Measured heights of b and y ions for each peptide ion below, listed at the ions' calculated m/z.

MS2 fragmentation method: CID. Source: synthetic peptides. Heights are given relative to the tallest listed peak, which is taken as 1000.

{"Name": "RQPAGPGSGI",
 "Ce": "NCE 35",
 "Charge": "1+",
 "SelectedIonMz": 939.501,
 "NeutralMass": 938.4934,
 "mz": [285.167,382.220,430.230,453.257,487.251,510.278,558.288,607.331,655.341,664.353,751.385,783.400,808.406],
 "intensity": [140,40,460,260,370,270,100,50,1000,150,200,220,290],
 "assignment": ["b2","b3","y5","b4","y6","b5","y7","b6","y8","b7","b8","y9","b9"]}

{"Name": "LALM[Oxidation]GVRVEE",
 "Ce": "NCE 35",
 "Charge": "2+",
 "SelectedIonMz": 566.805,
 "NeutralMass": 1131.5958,
 "mz": [185.128,277.103,298.213,376.171,379.223,418.203,428.757,445.248,474.745,493.279,502.269,510.263,532.273,601.338,631.341,688.362,757.439,835.398,856.507,948.482,985.550,1019.519],
 "intensity": [60,30,90,70,70,30,100,180,1000,700,110,90,470,240,70,450,190,300,280,140,210,30],
 "assignment": ["b2","y2","b3","y3","b7^2","y7^2","b8^2","b4","y8^2","b9^2","b5","y9^2","y4","b6","y5","y6","b7","y7","b8","y8","b9","y9"]}

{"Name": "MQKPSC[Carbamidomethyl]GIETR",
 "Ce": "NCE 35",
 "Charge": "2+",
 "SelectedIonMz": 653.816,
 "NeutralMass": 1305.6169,
 "mz": [260.106,276.167,388.201,405.209,485.254,524.266,566.760,572.286,575.315,588.296,735.345,822.377,902.422,919.430,1031.465,1047.525,1132.513],
 "intensity": [170,70,30,20,20,210,10,20,30,40,20,20,30,1000,60,140,10],
 "assignment": ["b2","y2","b3","y3","b4","y9^2","b10^2","b5","y5","y10^2","y6","y7","b8","y8","b9","y9","b10"]}

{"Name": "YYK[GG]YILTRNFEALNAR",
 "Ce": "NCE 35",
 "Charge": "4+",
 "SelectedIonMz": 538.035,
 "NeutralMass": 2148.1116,
 "mz": [175.119,180.603,237.145,246.156,272.664,327.134,360.199,364.197,366.671,405.889,410.719,423.213,435.574,443.903,467.741,473.283,479.755,492.926,530.279,544.320,545.791,559.619,569.272,596.315,597.314,608.330,635.328,652.857,659.007,662.690,665.351,673.363,709.399,732.335,738.885,790.931,803.407,820.431,838.925,845.419,895.467,958.503],
 "intensity": [50,10,80,90,130,70,630,10,60,50,80,460,280,70,40,510,450,70,390,440,260,370,190,920,320,170,60,680,60,30,90,150,150,180,230,10,550,10,1000,180,40,30],
 "assignment": ["y1","y3^2","y4^2","y2","y5^2","b2","y3","y9^3","b4^2","b8^3","y7^2","b5^2","y11^3","b9^3","y8^2","y4","b6^2","b10^3","b7^2","y5","y9^2","b12^3","b3","y10^2","b13^3","b8^2","b14^3","y11^2","b15^3","y15^3","b9^2","y6","y12^2","b4","b10^2","y13^2","b11^2","y7","b12^2","b5","b13^2","b6"]}

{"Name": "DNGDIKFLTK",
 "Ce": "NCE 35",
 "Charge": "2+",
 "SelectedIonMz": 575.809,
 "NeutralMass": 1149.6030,
 "mz": [230.077,248.160,287.099,318.708,361.245,375.250,402.126,432.763,452.232,461.274,502.756,508.313,515.210,518.295,636.408,643.305,749.492,790.373,864.519,903.457,921.540,1004.505],
 "intensity": [60,310,10,20,220,160,40,490,20,200,70,1000,80,490,40,340,250,170,110,350,10,290],
 "assignment": ["b2","y2","b3","y5^2","y3","y6^2","b4","y7^2","b8^2","y8^2","b9^2","y4","b5","y9^2","y5","b6","y6","b7","y7","b8","y8","b9"]}

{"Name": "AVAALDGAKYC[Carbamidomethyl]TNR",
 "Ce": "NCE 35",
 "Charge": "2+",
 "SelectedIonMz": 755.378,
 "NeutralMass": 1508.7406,
 "mz": [242.150,289.162,313.187,390.210,426.271,485.232,541.298,542.746,550.240,598.320,599.288,634.806,668.322,669.357,670.325,713.304,719.859,797.452,841.398,912.436,960.515,969.457,1084.484,1120.546,1197.568,1221.593,1268.605,1335.636,1339.642],
 "intensity": [80,10,100,40,50,150,90,90,210,50,200,320,10,90,790,550,40,30,360,140,110,1000,650,30,210,10,70,20,60],
 "assignment": ["b3","y2","b4","y3","b5","y8^2","b6","y9^2","y4","b7","y10^2","y11^2","b13^2","b8","y12^2","y5","y13^2","b9","y6","y7","b10","y8","y9","b11","y10","b12","y11","b13","y12"]}